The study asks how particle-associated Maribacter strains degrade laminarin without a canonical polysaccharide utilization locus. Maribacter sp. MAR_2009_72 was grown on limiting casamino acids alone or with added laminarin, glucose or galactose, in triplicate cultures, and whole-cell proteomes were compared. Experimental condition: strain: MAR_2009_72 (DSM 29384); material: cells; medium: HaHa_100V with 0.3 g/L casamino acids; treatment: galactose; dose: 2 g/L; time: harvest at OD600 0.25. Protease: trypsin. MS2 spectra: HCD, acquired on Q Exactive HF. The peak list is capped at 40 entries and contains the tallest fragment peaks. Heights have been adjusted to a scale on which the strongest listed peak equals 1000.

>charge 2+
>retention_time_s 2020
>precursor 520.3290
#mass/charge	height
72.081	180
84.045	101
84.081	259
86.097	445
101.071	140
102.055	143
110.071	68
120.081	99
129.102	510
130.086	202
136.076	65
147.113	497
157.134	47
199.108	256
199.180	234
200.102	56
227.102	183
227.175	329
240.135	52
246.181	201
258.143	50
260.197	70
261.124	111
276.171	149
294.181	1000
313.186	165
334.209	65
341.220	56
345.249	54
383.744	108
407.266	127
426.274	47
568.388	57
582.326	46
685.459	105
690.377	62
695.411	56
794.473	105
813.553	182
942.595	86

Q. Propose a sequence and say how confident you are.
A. PEKNLLVVK
Confidence: very high
Next best: -

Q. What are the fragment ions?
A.
* 72.081 = Imm-V
* 84.045 = Imm-E-18
* 84.081 = Imm-K-17
* 86.097 = Imm-L/I
* 102.055 = Imm-E
* 129.102 = y1-18
* 130.086 = y1-17
* 147.113 = y1
* 199.108 = a2
* 227.102 = b2
* 246.181 = y2
* 341.220 = internal-NLL
* 345.249 = y3
* 582.326 = b5
* 685.459 = y6
* 695.411 = b6
* 794.473 = b7
* 813.553 = y7
* 942.595 = y8

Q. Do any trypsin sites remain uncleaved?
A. Yes, 1: after K3.

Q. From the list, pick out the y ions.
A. y1, y2, y3, y6, y7 and y8.

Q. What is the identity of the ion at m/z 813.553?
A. The ion y7 gives the peak at m/z 813.553; it corresponds to the last 7 residues (KNLLVVK), charge 1+.

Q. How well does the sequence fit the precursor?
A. Taking 520.3291 as the calculated m/z, the error equals -0.3 ppm.